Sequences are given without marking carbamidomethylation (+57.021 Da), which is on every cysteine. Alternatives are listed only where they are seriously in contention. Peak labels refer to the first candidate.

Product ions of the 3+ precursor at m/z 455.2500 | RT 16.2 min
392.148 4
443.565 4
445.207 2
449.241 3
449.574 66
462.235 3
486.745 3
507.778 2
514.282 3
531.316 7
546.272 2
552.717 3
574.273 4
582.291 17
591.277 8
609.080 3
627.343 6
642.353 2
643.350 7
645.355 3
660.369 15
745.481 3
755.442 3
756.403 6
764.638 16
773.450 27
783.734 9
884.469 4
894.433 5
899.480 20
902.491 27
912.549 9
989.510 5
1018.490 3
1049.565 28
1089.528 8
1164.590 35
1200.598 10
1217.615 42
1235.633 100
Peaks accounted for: 660.369 y5, 773.450 y6 +L, 902.491 y7 +E, 1049.565 y8 +F, 1164.590 y9 +D, 1235.633 y10 +A, 462.235 b4, 591.277 b5 +E, 989.510 b8 +LER, 1217.615 b10 +ID, 642.353 y5-H2O, 755.442 y6-H2O, 445.207 b4-NH3, 486.745 b8-NH3²⁺, 1200.598 b10-NH3, 449.241 parent-H2O³⁺, 449.574 parent-NH3³⁺, 392.148 int(DFE)
Best hit: KADFELERIDK
Chance of being right: 70%
Runners-up: KADFEIERIDK, probability 25%
Observed mass: 1362.728 Da

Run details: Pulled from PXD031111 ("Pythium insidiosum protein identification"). Source organism: Pythium sp. PV So7. Sample details: strain: Pi-S; material: cell-free culture filtrate; medium: Sabouraud dextrose broth; time: 7 days; treatment: 37 °C (body temperature). Cleaved with trypsin. Mass spectrometer: Bruker Daltonics micrOTOF series.